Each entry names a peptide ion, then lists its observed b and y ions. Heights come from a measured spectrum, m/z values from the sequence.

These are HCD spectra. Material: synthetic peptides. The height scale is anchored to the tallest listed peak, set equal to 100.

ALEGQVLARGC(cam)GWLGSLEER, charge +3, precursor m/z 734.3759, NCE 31
1) 944.478; 100.0 = y17²⁺
2) 1009.000; 96.0 = y18²⁺
3) 802.404; 62.0 = y14²⁺
4) 851.938; 59.0 = y15²⁺
5) 690.342; 51.0 = y6
6) 185.128; 44.0 = b2
7) 803.426; 39.0 = y7
8) 745.862; 28.0 = y13²⁺
9) 915.968; 20.0 = y16²⁺
10) 304.162; 15.0 = y2
11) 175.119; 13.0 = y1
12) 710.344; 12.0 = y12²⁺
13) 314.171; 8.0 = b3
14) 633.320; 7.0 = y5
15) 1046.526; 6.0 = y9
16) 598.320; 4.0 = b6
17) 989.505; 4.0 = y8
18) 1263.579; 4.0 = y11
19) 371.193; 3.0 = b4
20) 433.204; 3.0 = y3
21) 499.251; 3.0 = b5
22) 546.288; 3.0 = y4
23) 1212.615; 3.0 = b12
24) 699.851; 2.0 = b13²⁺
25) 756.393; 2.0 = b14²⁺
26) 1065.542; 2.0 = y19²⁺
27) 1155.594; 2.0 = b11
28) 938.542; 1.0 = b9
29) 1206.557; 1.0 = y10
30) 1398.695; 1.0 = b13

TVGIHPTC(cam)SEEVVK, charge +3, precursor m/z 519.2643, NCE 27
1) 678.335; 100.0 = y12²⁺
2) 173.128; 61.0 = y3²⁺
3) 201.123; 17.0 = b2
4) 1048.498; 16.0 = y9
5) 593.282; 11.0 = y10²⁺
6) 727.869; 10.0 = y13²⁺
7) 524.753; 4.0 = y9²⁺
8) 147.113; 3.0 = y1
9) 246.181; 2.0 = y2
10) 303.174; 2.0 = b6²⁺
11) 649.824; 1.0 = y11²⁺

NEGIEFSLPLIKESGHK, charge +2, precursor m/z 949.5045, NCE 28
1) 1008.584; 100.0 = y9
2) 301.114; 47.4 = b3
3) 827.962; 31.6 = y15²⁺
4) 1208.700; 31.6 = y11
5) 244.093; 26.3 = b2
6) 1355.768; 26.3 = y12
7) 1484.811; 26.3 = y13
8) 685.363; 21.1 = y6
9) 1121.668; 21.1 = y10
10) 414.198; 15.8 = b4
11) 543.241; 15.8 = b5
12) 742.909; 15.8 = y13²⁺
13) 428.225; 10.5 = y4
14) 557.268; 10.5 = y5
15) 876.452; 10.5 = b16²⁺
16) 890.425; 10.5 = b8
17) 892.483; 10.5 = y16²⁺
18) 690.309; 5.3 = b6
19) 798.447; 5.3 = y7
20) 799.451; 5.3 = y14²⁺

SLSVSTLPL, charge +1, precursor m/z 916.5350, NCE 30
1) 229.155; 100.0 = y2
2) 387.224; 43.9 = b4
3) 288.155; 32.9 = b3
4) 201.123; 23.2 = b2
5) 342.239; 17.1 = y3
6) 575.304; 13.4 = b6
7) 688.388; 8.5 = b7
8) 474.256; 7.3 = b5

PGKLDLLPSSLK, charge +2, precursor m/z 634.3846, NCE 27
1) 531.314; 100.0 = y5
2) 872.509; 72.7 = y8
3) 283.176; 54.5 = b3
4) 985.593; 54.5 = y9
5) 396.261; 45.5 = b4
6) 557.348; 45.5 = y10²⁺
7) 585.858; 45.5 = y11²⁺
8) 737.456; 45.5 = b7
9) 511.287; 36.4 = b5
10) 644.398; 36.4 = y6
11) 757.482; 36.4 = y7
12) 624.372; 27.3 = b6
13) 147.113; 18.2 = y1

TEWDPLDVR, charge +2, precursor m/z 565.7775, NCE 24
1) 900.457; 100.0 = y7
2) 231.098; 96.0 = b2
3) 599.351; 89.0 = y5
4) 714.378; 39.0 = y6
5) 274.187; 24.0 = y2
6) 450.732; 19.0 = y7²⁺
7) 532.204; 15.0 = b4
8) 300.179; 11.0 = y5²⁺
9) 417.177; 10.0 = b3
10) 389.214; 3.0 = y3
11) 175.119; 2.0 = y1
12) 857.368; 2.0 = b7
13) 502.298; 1.0 = y4
14) 515.254; 1.0 = y8²⁺
15) 1029.500; 1.0 = y8